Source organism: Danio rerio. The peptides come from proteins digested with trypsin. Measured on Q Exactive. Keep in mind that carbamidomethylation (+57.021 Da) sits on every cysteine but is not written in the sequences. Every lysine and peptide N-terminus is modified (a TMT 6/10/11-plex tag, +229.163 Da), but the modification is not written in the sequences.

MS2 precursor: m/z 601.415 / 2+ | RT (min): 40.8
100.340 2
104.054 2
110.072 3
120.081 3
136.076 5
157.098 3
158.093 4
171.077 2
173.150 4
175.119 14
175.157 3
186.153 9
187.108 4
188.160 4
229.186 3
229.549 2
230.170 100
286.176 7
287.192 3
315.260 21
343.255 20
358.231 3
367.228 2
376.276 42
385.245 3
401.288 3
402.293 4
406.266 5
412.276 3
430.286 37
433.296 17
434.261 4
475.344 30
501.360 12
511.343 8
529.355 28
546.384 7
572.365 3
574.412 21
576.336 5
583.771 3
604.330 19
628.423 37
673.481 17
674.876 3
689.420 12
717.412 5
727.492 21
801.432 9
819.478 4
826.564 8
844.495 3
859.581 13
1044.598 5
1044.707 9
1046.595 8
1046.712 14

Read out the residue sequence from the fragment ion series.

Precursor at m/z 601.415 and 2+, hence neutral mass 1200.815 Da.

y ladder from the C-terminus, baseline water + proton = 19.018:
y1 376.276: +357.258 = K(+229.16)
y2 475.344: +99.068 = V
y3 574.412: +99.068 = V
y4 673.481: +99.069 = V
y6 859.581: +186.100 = tentatively S + V, order unknown
Going from the last y ion to the whole peptide (MH+): 342.24 = L/I with the terminal +229.16

From a start of one proton (1.007), the b ions read from the N-terminal end:
b1 343.255: +342.248 = L/I with the terminal +229.16
b2 430.286: +87.031 = S
b3 529.355: +99.069 = V
b4 628.423: +99.068 = V
b5 727.492: +99.069 = V
b6 826.564: +99.072 = V
Delta mass, final b ion to full peptide (MH+ minus water): 357.25 = K(+229.16)

matched_peptide = LSVVVVK; calculated_mass = 1200.821 Da. These steps cannot tell L from I.

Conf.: 0.99
Marked peaks: y1 (376.276), y2 (475.344), y3 (574.412), y4 (673.481), y6 (859.581), b1 (343.255), b2 (430.286), b3 (529.355), b4 (628.423), b5 (727.492), b6 (826.564), b2-H2O (412.276), b3-H2O (511.343), a1 (315.260), a2 (402.293), a3 (501.360), internal-SV (187.108), internal-SVV (286.176), internal-SVVV (385.245), whole tag (230.170)